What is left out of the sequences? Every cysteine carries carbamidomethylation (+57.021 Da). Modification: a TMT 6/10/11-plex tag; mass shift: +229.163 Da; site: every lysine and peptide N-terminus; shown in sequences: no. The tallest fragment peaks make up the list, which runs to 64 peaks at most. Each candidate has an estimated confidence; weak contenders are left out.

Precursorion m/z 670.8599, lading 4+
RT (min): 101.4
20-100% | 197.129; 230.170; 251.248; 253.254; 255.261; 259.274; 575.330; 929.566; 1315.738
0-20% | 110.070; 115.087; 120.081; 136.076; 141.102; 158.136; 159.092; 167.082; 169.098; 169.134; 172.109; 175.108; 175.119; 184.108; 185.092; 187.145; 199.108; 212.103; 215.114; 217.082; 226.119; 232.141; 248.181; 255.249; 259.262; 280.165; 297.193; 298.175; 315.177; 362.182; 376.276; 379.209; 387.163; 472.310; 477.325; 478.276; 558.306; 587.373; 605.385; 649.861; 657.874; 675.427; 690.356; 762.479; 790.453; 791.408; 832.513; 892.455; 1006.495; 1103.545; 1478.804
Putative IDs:
- KINDRDDYVPNTTDPVFGR - 0.99
Calculated monoisotopic mass: 2679.4022 Da; Error: +3.1 ppm; Intensity explained: 49%; From protein: C2 domain-containing protein (MGAL_10B067015, A0A8B6FZ76); Protein positions: 969-987; Stretches of unproven order: K1-D7
Peak labels: 120.081 imm F; 136.076 imm Y; 169.134 internal-VP-CO; 175.119 y1; 184.108 internal-PN-CO; 197.129 internal-VP; 212.103 internal-PN; 215.114 y2-NH3; 217.082 internal-TD; 230.170 tag ion; 232.141 y2; 362.182 y3-NH3; 379.209 y3; 387.163 internal-DRD; 478.276 y4; 558.306 y5-NH3; 575.330 y5; 649.861 b7-NH3(2+); 690.356 y6; 791.408 y7; 892.455 y8; 1006.495 y9; 1103.545 y10; 1315.738 b7; 1478.804 b8

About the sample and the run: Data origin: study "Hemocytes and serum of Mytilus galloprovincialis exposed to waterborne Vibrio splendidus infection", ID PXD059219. The sample comes from Mytilus galloprovincialis. Experimental condition: run type: fraction series; material: hemocytes; tmt mix: 5 control and 5 Vibrio splendidus infected pools; fraction: high pH fraction 5. Enzyme: trypsin. Mass spectrometer used: LTQ Orbitrap Elite.